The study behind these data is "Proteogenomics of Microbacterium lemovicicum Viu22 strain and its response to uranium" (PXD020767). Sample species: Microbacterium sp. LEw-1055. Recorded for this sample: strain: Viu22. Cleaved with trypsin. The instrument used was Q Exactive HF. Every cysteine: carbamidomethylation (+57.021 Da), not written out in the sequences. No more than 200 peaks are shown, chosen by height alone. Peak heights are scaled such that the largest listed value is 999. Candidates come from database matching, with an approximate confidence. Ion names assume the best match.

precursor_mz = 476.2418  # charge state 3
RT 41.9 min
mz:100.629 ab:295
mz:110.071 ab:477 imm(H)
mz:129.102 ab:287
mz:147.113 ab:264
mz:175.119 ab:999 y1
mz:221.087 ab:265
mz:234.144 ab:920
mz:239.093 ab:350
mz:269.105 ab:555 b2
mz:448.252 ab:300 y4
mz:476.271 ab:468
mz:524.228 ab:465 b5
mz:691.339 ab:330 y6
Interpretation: HMSPAVLNEATTR
How sure: 0.90
Not ruled out: -
Molecular formula: C59H99N19O20S
Theoretical neutral mass: 1425.7034 Da
Explained intensity: 52%
Backbone bonds with an ion: 5 of 12